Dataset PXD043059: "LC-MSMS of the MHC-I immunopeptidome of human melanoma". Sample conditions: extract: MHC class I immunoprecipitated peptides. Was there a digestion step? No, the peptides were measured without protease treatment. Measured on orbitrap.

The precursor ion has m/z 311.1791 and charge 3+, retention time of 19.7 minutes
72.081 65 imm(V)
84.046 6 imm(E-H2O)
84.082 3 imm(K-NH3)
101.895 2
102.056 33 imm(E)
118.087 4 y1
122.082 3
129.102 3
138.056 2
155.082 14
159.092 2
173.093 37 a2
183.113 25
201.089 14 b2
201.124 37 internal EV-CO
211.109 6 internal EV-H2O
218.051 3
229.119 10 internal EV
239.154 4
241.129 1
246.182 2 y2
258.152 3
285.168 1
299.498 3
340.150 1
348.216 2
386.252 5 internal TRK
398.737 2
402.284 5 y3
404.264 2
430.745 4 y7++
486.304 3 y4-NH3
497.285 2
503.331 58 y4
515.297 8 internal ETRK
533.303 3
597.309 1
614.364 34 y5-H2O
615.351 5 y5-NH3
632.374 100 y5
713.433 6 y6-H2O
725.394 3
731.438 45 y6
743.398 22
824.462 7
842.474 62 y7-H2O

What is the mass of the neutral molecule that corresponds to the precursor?
Taking the proton mass 1.00728 off the m/z and then multiplying by 3 gives 930.515 Da.

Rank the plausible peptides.
AEVETRKV (99%)

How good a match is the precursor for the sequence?
The calculated m/z comes out at 311.1784, for an error of +2.2 ppm.

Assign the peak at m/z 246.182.
Ion: y2. m/z: 246.182. Corresponds to the last 2 residues (KV), charge 1+.

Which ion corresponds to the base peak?
Ion: y5. m/z: 632.374. Corresponds to the last 5 residues (ETRKV), charge 1+.

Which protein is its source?
Nuclear receptor-binding protein (NRBP1, Q9UHY1), residues 437 to 444.